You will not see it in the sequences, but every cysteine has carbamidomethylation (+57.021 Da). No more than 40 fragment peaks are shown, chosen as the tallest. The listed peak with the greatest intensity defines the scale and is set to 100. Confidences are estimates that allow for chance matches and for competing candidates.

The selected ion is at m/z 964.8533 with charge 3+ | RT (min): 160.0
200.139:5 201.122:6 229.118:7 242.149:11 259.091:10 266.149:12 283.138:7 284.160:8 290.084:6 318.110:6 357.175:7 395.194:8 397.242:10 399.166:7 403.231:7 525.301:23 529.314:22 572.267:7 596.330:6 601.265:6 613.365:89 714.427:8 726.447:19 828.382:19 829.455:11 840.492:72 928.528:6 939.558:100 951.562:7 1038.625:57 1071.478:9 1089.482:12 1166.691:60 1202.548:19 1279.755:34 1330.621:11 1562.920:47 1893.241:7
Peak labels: 403.231 [y(3) +VER], 613.365 [y(5) +PI], 726.447 [y(6) +L], 840.492 [y(7) +N], 939.558 [y(8) +V], 1038.625 [y(9) +V], 1166.691 [y(10) +Q], 1279.755 [y(11) +L], 1562.920 [y(14) +PSV], 1089.482 [b(9)], 1330.621 [b(11) +IQ], 399.166 [b(3)-H2O], 601.265 [b(5)-H2O], 828.382 [b(7)-H2O], 1071.478 [b(9)-H2O], 201.122 [int VE-CO], 229.118 [int VE], 242.149 [int IQ], 266.149 [int PSV-H2O], 284.160 [int PSV], 357.175 [int INE], 397.242 [int PSVL], 525.301 [int PSVLQ]
Suggested sequence: ETWTTNINEIQPSVLQVVNLPIVER, probability 90%
Share of listed intensity explained: 83%; Bonds covered: 10 of 24; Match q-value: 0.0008

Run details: Protease: trypsin. Note that the instrument was Q Exactive Plus.